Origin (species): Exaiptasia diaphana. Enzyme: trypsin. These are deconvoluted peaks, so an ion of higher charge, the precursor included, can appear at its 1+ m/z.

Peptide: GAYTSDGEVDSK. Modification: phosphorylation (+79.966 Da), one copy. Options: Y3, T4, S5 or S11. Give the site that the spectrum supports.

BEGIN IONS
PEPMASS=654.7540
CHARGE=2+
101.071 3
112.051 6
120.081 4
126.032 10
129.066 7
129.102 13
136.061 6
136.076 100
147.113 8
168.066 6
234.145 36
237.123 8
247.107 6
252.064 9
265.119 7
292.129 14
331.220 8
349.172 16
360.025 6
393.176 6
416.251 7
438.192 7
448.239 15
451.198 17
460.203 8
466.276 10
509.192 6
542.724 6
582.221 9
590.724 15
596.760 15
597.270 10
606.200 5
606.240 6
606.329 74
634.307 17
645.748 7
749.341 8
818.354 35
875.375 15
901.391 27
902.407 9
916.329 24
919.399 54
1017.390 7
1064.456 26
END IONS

The modified residue is S5: GAYTS(ph)DGEVDSK. On the basis of b4 at 393.176 and y8 at 916.329, the site that fits is S5, not T4. S5 fits b3 at 292.129, b4 at 393.176 and y8 at 916.329; the alternative, Y3, fails to. S5 fits y2 at 234.145, y3 at 349.172 and y6 at 634.307; the alternative, S11, fails to.

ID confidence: confident, 99%
What each peak is: a2 = 101.071, b2 = 129.066, y1-H2O = 129.102, Y immonium = 136.076, y1 = 147.113, y2 = 234.145, internal-YT-CO = 237.123, internal-YT-H2O = 247.107, internal-YT = 265.119, b3 = 292.129, y3 = 349.172, b4 = 393.176, y4 = 448.239, y9-H3PO4++ = 460.203, y9++ = 509.192, y10++ = 590.724, y6 = 634.307, parent-H2O++ = 645.748, y8-H3PO4 = 818.354, y8 = 916.329, y9-H3PO4 = 919.399